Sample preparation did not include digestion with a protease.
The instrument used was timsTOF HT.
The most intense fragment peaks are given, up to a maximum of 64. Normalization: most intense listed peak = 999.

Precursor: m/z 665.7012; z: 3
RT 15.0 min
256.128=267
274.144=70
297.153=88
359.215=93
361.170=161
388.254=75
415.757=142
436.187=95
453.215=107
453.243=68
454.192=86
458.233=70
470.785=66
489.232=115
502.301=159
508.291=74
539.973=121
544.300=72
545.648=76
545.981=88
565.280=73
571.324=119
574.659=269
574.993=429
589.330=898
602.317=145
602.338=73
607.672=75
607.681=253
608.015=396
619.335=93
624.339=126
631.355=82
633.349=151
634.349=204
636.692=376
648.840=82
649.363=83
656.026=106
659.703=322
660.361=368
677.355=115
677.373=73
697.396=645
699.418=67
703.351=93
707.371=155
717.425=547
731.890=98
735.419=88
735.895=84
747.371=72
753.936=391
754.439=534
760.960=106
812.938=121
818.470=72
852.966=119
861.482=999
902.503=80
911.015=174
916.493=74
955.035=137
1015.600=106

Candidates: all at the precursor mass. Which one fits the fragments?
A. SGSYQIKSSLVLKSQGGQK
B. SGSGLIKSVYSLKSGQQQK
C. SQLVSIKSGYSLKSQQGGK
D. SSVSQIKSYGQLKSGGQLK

Option D. In terms of matched b and y ions, the counts are 0 for A, 1 for B, 0 for C and 17 for D.

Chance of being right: 99%
Assigned peaks: 861.482 [y(16)++]; 589.330 [y(6)]; 697.396 [y(13)++]; 717.425 [y(7)]; 754.439 [y(14)++ M+1]; 574.993 [y(16)+++ M+1]; 608.015 [y(17)+++ M+1]; 753.936 [y(14)++]; 636.692 [y(18)+++]; 659.703 [prec-H2O+++]; 574.659 [y(16)+++]; 256.128 [b(3)-H2O]; 607.681 [y(17)+++]; 911.015 [y(17)++]; 361.170 [b(4)]; 502.301 [y(5)]; 633.349 [y(12)++]; 602.317 [b(6)]; 415.757 [y(8)++]; 624.339 [y(12)-H2O++]; 571.324 [y(6)-H2O]; 852.966 [y(16)-NH3++]; 489.232 [b(5)]; 1015.600 [y(10)]; 436.187 [internal SYGQ]; 359.215 [y(7)++]; 902.503 [y(17)-NH3++]; 388.254 [y(3)]; 508.291 [y(10)++]; 916.493 [b(18)-NH3++]; 274.144 [b(3)]; 699.418 [y(7)-H2O]; 470.785 [y(9)-H2O++]